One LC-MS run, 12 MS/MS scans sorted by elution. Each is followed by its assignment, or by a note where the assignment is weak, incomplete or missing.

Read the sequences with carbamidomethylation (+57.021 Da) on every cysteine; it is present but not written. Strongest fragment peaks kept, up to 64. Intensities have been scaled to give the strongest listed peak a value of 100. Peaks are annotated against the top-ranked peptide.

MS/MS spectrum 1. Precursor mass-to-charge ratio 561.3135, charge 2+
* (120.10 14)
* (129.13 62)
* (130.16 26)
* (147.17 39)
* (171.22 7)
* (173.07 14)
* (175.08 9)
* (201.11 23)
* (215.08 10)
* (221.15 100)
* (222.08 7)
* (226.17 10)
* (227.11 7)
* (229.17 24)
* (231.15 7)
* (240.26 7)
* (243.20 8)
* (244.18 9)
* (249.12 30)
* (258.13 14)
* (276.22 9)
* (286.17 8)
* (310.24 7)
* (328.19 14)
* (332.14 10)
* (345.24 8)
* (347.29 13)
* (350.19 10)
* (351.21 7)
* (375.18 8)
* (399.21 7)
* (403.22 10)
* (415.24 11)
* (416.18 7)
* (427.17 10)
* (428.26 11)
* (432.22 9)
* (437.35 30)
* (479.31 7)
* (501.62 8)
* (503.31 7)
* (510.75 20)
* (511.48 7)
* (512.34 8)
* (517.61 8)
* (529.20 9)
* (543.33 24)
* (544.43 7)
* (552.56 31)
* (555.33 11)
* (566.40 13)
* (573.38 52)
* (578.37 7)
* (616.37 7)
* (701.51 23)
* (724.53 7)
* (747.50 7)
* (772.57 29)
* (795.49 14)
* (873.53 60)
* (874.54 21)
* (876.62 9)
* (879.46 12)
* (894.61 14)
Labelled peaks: y(1) +K (147.17) | y(5)++ (310.24) | b(4) (503.31) | y(1)-H2O (129.13) | a(3) (347.29) | b(2)-H2O or y(2)-H2O (258.13) | y(2) or b(2) (276.22) | precursor-H2O++ (552.56) | immonium F (120.10)
Proposed peptides:
- KFVKEDVEK (45%)

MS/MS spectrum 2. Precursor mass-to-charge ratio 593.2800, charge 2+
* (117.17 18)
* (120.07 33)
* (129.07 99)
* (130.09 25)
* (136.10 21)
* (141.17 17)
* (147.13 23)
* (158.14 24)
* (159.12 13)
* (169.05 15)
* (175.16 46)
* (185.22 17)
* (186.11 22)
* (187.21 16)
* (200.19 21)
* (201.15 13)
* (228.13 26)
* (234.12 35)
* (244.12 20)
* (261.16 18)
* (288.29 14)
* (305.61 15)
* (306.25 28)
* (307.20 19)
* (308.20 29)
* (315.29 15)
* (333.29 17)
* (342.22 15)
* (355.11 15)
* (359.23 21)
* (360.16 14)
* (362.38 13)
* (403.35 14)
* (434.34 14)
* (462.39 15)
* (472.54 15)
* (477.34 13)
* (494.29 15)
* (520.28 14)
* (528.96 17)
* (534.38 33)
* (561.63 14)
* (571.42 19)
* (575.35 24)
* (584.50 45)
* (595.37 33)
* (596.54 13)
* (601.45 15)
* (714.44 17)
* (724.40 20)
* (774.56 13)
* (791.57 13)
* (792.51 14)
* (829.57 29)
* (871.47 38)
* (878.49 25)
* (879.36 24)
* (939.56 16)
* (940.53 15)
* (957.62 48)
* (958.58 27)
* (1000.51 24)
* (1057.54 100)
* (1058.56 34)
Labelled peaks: none made
Proposed peptides: no peptide assigned

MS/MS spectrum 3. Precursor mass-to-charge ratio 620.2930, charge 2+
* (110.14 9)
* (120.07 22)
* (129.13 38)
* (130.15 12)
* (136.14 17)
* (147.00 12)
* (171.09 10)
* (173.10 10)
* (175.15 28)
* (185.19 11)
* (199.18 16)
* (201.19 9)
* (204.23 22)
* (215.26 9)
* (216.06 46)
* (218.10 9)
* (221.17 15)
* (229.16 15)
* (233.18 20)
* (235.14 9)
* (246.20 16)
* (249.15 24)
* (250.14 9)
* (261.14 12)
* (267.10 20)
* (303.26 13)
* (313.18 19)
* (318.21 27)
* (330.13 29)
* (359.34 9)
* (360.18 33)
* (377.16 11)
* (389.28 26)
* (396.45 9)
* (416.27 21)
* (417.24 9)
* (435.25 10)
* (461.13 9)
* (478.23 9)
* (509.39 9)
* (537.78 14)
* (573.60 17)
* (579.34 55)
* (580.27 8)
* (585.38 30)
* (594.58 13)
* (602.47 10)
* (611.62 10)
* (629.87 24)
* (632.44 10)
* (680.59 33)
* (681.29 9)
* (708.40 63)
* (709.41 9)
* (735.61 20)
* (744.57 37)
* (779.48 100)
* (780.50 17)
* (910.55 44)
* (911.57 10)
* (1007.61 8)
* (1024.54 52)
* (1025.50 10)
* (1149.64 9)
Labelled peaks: y(1) +R (175.15) | y(8) (1024.54) | b(2) +KS (216.06) | b(3) +S (303.26) | b(2)-NH3 (199.18) | precursor-H2O++ (611.62) | immonium H (110.14) | immonium Y (136.14) | y(8) iso1 (1025.50)
Proposed peptides:
- KSSDLHYM(+15.99)SR (35%)
- DENKDRFMGK (10%)

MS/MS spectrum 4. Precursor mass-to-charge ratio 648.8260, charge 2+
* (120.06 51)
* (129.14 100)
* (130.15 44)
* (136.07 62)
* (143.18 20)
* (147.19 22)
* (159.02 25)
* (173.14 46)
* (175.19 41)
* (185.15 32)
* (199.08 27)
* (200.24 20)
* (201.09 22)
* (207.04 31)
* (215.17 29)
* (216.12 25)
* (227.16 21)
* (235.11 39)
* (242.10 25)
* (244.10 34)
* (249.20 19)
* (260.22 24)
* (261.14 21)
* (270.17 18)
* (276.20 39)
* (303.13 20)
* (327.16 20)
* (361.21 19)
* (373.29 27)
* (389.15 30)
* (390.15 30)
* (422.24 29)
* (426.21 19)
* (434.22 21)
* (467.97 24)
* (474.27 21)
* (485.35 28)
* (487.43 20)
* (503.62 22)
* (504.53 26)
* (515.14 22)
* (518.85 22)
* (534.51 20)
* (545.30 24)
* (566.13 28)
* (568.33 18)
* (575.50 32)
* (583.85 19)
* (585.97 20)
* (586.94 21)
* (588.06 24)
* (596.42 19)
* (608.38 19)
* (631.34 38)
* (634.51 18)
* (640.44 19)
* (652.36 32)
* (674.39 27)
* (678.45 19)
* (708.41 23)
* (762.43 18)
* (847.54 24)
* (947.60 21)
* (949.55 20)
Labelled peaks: y(1) +K (147.19) | b(3) +TNS (303.13) | b(6) +SIQ (631.34) | y(1)-H2O (129.14) | b(2)-NH3 (199.08) | y(3) or b(4) (390.15) | y(4)-H2O or b(5)-H2O (485.35) | immonium Y (136.07)
Proposed peptides:
- TNSSIQYLQDK (60%)

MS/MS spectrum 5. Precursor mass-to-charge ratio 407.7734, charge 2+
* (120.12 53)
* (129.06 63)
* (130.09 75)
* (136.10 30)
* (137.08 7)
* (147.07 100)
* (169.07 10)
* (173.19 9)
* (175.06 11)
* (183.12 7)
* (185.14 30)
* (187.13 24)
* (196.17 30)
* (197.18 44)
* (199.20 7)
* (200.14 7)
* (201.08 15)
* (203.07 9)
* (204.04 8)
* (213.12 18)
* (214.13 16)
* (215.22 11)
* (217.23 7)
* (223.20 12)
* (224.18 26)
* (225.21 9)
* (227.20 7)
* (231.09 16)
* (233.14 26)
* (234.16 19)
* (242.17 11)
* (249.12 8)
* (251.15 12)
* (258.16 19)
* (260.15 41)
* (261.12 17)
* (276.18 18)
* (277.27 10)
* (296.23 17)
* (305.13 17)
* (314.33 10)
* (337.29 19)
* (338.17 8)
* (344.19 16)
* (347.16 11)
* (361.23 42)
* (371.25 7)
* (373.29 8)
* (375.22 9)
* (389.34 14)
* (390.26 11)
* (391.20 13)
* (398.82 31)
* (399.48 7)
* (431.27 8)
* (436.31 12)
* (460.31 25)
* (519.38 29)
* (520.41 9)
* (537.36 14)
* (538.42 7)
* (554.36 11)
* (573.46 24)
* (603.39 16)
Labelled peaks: y(1) +K (147.07) | y(2) +L (260.15) | y(3) +L (373.29) | b(2) +SI (201.08) | b(3) +I (314.33) | y(1)-H2O (129.06) | y(2)-H2O (242.17) | b(2)-H2O (183.12) | b(3)-H2O (296.23) | b(5)-H2O (537.36) | a(2) (173.19) | precursor-H2O++ (398.82)
Proposed peptides:
- SIIQLLK (65%)

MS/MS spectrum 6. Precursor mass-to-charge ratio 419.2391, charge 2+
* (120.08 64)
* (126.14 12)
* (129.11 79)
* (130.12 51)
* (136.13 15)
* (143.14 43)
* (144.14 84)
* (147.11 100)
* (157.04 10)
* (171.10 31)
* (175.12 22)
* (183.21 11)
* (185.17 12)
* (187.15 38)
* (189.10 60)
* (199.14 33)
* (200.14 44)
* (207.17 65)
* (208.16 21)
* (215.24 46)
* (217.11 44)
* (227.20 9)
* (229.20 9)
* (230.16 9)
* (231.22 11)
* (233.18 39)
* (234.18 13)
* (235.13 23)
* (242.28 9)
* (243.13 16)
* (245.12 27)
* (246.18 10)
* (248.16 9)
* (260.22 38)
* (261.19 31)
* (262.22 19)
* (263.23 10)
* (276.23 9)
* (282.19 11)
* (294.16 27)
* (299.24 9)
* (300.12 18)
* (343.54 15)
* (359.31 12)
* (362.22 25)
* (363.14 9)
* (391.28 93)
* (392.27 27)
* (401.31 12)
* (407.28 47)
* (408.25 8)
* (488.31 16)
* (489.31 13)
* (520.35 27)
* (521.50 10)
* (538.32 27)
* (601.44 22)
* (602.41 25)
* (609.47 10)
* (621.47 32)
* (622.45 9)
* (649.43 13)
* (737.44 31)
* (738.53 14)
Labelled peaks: y(1) +K (147.11) | y(2) +I (260.22) | y(3) +F (407.28) | y(4) +I (520.35) | y(5) +T (621.47) | b(2) +DT (217.11) | y(1)-H2O (129.11) | b(2)-H2O (199.14) | b(3)-H2O (300.12) | a(2) (189.10) | immonium F (120.08) | y(3) iso1 (408.25) | y(4) iso1 (521.50) | y(5) iso1 (622.45)
Proposed peptides:
- DTTIFIK (98%)

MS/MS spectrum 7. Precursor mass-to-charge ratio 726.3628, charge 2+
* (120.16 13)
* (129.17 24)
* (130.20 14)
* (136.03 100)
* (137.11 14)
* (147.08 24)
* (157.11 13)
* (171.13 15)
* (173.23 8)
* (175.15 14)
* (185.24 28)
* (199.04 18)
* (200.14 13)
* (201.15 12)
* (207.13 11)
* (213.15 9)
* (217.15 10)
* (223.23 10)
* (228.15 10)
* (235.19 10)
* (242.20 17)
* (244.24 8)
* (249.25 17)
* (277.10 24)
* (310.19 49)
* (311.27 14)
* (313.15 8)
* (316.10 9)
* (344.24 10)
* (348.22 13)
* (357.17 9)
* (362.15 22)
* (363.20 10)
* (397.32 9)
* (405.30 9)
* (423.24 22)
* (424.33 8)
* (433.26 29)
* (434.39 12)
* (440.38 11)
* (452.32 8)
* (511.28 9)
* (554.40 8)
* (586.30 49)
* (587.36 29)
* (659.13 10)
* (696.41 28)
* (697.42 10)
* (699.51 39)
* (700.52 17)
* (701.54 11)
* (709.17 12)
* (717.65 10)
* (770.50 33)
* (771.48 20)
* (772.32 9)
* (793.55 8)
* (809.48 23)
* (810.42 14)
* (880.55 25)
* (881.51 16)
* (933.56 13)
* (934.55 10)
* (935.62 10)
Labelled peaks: none made
Proposed peptides: none found

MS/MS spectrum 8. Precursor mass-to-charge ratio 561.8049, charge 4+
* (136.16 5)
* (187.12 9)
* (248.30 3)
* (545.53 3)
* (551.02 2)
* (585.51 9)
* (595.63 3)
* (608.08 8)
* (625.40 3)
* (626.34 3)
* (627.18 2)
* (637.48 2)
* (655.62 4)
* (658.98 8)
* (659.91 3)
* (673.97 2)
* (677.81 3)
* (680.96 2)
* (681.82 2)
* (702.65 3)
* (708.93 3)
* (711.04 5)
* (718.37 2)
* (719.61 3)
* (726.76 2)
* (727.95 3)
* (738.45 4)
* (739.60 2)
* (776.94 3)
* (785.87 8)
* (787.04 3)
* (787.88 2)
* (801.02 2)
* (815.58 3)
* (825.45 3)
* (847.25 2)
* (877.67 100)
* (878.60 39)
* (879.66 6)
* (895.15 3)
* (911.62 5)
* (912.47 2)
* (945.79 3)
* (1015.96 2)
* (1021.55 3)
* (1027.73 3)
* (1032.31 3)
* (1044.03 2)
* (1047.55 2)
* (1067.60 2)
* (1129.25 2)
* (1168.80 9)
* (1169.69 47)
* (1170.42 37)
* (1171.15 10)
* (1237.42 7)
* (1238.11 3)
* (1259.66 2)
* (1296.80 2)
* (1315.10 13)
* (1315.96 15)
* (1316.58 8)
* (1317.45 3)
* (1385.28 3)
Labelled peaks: none made
Proposed peptides: none found

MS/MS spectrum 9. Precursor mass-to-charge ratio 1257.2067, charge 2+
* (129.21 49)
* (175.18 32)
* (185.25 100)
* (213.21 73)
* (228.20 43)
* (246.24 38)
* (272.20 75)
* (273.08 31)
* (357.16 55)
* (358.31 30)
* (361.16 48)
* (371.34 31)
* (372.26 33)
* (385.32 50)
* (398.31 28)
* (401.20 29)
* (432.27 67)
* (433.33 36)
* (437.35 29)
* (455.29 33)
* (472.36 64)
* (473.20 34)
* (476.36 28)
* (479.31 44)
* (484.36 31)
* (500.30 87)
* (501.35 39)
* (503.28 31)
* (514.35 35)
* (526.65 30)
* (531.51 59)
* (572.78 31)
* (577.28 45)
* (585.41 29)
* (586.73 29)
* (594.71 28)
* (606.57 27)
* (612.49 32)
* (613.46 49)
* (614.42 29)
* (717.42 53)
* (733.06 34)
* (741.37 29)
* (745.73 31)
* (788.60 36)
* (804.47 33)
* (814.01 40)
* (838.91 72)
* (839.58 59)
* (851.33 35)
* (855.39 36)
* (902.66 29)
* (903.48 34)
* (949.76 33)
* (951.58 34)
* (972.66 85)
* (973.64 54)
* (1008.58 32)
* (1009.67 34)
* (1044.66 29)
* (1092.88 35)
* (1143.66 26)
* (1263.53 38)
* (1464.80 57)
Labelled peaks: none made
Proposed peptides: unknown

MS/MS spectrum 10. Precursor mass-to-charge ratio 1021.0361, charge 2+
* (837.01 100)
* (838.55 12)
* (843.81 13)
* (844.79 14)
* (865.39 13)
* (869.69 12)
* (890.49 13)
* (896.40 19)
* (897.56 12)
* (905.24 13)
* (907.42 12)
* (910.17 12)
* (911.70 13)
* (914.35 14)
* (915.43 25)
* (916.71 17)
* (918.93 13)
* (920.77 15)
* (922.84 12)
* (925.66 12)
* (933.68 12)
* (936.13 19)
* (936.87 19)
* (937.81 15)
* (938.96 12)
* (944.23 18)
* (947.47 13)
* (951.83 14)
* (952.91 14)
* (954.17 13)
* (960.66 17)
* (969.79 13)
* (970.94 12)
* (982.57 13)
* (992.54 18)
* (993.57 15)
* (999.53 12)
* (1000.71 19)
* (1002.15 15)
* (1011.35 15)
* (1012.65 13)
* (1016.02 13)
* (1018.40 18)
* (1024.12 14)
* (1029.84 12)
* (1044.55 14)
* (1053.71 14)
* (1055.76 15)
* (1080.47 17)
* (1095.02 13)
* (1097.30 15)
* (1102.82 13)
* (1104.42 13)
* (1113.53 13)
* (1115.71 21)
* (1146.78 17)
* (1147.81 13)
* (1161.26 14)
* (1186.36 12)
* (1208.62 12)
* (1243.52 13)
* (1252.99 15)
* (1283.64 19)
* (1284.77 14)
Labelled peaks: none made
Proposed peptides: not identified

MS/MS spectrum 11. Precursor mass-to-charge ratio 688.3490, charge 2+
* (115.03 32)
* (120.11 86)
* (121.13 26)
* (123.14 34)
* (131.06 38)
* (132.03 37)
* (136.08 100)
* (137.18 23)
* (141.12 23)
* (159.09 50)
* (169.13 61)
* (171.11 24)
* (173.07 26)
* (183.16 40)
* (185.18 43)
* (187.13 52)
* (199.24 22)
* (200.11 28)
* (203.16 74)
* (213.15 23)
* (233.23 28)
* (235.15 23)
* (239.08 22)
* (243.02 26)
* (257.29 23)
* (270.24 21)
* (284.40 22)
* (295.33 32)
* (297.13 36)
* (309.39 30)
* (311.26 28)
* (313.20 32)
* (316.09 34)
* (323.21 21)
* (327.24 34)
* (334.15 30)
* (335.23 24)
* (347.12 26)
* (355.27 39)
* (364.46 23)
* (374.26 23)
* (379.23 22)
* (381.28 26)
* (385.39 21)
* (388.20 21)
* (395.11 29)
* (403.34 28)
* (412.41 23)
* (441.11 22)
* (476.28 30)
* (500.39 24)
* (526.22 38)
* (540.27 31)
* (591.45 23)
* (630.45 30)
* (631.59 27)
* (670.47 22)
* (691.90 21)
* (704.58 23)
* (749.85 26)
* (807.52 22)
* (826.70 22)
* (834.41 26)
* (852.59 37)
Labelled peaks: y(2) +AL (203.16) | b(2) +VS (187.13) | b(3) +F (334.15) | b(8) (852.59) | y(2)-H2O (185.18) | b(2)-H2O (169.13) | b(3)-H2O (316.09) | b(8)-H2O (834.41) | a(2) (159.09) | immonium F (120.11) | immonium Y (136.08)
Proposed peptides:
- VSFINSGFYASAL (70%)

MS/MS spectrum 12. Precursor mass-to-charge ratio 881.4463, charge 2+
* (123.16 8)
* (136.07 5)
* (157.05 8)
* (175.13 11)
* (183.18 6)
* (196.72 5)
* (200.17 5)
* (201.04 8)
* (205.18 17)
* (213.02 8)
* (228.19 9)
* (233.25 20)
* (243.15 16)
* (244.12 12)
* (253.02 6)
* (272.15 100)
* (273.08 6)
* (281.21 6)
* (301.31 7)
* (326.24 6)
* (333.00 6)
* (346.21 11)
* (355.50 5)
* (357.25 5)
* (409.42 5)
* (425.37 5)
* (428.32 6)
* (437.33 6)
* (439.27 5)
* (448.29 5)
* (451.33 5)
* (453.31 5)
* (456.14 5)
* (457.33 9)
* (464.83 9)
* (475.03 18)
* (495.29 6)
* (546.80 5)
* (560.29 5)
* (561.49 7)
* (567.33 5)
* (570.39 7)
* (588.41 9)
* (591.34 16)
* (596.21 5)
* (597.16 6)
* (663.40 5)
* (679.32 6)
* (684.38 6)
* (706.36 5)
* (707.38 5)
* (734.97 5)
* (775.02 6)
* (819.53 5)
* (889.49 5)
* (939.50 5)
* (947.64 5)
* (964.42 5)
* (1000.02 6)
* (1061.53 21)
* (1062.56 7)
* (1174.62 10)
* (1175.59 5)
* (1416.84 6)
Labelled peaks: none made
Proposed peptides: unknown

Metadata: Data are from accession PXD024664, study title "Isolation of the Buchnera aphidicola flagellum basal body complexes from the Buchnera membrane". Species of origin: Buchnera aphidicola str. APS (Acyrthosiphon pisum). Conditions of this sample: strain: APS (symbiont of Acyrthosiphon pisum); material: Buchnera cells isolated from pea aphids; host: Acyrthosiphon pisum line LSR1, 4th instar. Proteins were subjected to digestion with trypsin. Run on Orbitrap Fusion. Fragment masses are of low resolution, good to about 0.5 m/z.